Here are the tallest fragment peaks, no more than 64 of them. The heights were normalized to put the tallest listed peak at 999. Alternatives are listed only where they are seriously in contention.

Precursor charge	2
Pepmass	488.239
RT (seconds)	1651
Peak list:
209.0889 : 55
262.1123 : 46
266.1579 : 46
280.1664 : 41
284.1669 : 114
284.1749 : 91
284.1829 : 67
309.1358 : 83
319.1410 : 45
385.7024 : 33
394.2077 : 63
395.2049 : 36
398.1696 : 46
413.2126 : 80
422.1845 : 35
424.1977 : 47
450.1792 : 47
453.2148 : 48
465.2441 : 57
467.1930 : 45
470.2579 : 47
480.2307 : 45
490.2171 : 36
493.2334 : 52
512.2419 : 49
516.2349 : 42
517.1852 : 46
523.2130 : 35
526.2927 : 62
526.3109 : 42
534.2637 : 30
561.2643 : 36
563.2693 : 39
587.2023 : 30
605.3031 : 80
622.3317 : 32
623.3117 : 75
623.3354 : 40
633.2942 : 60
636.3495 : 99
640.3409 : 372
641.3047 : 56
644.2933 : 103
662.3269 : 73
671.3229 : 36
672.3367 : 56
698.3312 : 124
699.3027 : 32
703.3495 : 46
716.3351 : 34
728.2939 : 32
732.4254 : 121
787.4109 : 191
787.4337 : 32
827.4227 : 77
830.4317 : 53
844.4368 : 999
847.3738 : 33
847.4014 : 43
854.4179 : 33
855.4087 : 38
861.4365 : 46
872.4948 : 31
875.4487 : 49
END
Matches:
1) MGFNIEHK | very high
Intensity explained: 46%; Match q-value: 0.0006; Protein: Protein involved in gliding motility SprA (SAMN05444388_101261, A0A1M5G5I4); Protein's organism: Flavobacterium johnsoniae; Observed mass: 974.463 Da
Ions assigned: 284.17 (y2 +HK) | 413.21 (y3 +E) | 526.29 (y4 +I) | 640.34 (y5 +N) | 787.41 (y6 +F) | 394.21 (y6^2) | 844.44 (y7 +G) | 450.18 (b4) | 563.27 (b5 +I) | 395.20 (y3-18) | 622.33 (y5-18) | 623.31 (y5-17) | 385.70 (y6-17^2) | 422.18 (a4) | 319.14 (internal GFN)

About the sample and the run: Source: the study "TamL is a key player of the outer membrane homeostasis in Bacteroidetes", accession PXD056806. Species sampled: Flavobacterium johnsoniae. Sample details: medium: CYE medium. The protein sample was treated with trypsin for digestion. MS instrument: timsTOF Pro.